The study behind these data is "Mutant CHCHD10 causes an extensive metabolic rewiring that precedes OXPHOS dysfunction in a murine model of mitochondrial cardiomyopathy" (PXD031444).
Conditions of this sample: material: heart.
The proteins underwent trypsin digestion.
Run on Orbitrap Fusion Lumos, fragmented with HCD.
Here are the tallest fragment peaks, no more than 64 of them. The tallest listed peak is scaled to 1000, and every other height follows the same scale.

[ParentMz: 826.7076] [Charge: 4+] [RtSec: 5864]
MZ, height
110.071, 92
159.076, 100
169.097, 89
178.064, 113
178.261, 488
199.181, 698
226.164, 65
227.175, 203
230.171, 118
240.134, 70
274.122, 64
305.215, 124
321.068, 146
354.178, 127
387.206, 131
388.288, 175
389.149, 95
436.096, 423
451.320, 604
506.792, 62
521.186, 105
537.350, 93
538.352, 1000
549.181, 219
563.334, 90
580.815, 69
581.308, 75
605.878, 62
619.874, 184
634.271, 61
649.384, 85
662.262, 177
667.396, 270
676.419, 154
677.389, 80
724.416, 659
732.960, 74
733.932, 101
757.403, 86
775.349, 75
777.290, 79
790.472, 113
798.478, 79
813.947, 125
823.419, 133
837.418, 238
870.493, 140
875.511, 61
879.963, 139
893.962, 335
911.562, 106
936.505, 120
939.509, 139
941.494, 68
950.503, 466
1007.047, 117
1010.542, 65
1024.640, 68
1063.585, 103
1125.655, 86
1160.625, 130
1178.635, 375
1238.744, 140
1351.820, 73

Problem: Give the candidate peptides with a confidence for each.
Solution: LIC(cam)C(cam)DILDVLDK(tmtpro)HLIPAANTGESK(tmtpro) 99%

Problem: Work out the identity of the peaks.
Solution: 451.320 (y1) | 226.164 (y1++) | 538.352 (y2) | 667.396 (y3) | 724.416 (y4) | 939.509 (y6) | 1010.542 (y7) | 1178.635 (y9) | 227.175 (b2) | 387.206 (b3) | 662.262 (b5) | 775.349 (b6) | 950.503 (b13++) | 1007.047 (b14++) | 1063.585 (b15++) | 649.384 (y3-H2O) | 1160.625 (y9-H2O) | 580.815 (y9-H2O++) | 581.308 (y9-NH3++) | 941.494 (b13-H2O++) | 199.181 (a2) | 634.271 (a5) | 159.076 (internal-TG) | 169.097 (internal-PA) | 240.134 (internal-PAA) | 274.122 (internal-IC(cam)) | 321.068 (internal-C(cam)C(cam)) | 354.178 (internal-PAAN) | 389.149 (internal-C(cam)DI) | 436.096 (internal-C(cam)C(cam)D) | 549.181 (internal-IC(cam)C(cam)D) | 798.478 (internal-LDK(tmtpro)H) | 110.071 (Imm-H) | 305.215 (intact tag)

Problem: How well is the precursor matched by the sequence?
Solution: The calculated value is m/z 826.7039, and the resulting error is +4.5 ppm.

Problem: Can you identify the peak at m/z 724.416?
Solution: Assignment for m/z 724.416: y4, i.e. the last 4 residues (GESK), charge 1+.

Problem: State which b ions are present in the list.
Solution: b2, b3, b5, b6, b13, b14 and b15.